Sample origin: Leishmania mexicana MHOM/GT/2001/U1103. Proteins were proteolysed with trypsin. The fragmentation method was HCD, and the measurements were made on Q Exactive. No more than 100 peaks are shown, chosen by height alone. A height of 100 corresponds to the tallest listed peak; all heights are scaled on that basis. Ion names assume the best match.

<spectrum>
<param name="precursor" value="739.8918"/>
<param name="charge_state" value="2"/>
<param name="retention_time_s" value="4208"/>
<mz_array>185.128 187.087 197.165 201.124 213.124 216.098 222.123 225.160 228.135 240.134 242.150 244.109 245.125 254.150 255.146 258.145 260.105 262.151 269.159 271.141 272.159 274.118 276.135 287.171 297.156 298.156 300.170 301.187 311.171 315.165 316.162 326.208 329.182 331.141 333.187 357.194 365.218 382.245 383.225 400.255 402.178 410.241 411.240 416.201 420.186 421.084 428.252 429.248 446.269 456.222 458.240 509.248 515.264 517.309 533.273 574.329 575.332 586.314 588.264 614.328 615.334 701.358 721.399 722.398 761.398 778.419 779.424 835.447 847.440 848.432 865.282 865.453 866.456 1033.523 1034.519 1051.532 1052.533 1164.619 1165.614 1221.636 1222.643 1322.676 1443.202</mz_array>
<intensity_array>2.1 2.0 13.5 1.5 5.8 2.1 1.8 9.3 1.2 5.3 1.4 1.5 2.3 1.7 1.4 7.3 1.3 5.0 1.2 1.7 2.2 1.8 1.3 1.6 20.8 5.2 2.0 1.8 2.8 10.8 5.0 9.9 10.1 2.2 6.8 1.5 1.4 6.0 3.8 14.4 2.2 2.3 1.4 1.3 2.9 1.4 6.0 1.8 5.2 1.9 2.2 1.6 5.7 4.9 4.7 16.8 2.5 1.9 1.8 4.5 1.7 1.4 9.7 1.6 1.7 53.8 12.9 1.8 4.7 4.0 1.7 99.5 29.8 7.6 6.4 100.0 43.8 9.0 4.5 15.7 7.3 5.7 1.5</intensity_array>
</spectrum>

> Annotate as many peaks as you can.
ion	m/z
y2 +SR	262.151
y3 +A	333.187
y4 +L	446.269
y5 +A	517.309
y6 +G	574.329
y7 +F	721.399
y8 +G	778.419
y9 +S	865.453
y10 +W	1051.532
y11 +L	1164.619
y12 +G	1221.636
y13 +T	1322.676
b3 +GVT	258.145
b4 +G	315.165
b5 +L	428.252
b6 +W	614.328
b7 +S	701.358
y2-NH3	245.125
y3-NH3	316.162
y4-NH3	429.248
y8-NH3	761.398
y9-H2O	847.440
y9-NH3	848.432
b3-H2O	240.134
b4-H2O	297.156
b5-H2O	410.241
a4	287.171
a5	400.255
int AL	185.128
int VT	201.124
int GAL	242.150
int TGL-H2O	254.150
int TGL	272.159
int WS	274.118
int FGA	276.135
int LW	300.170
int WSG	331.141
int GLW	357.194
int TGLW	458.240
y6 M+1	575.332
b6 M+1	615.334
y7 M+1	722.398
y8 M+1	779.424
y9 M+1	866.456
y10 M+1	1052.533
y11 M+1	1165.614
y12 M+1	1222.643

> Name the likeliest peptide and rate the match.
GVTGLWSGFGALASR (high, 99%)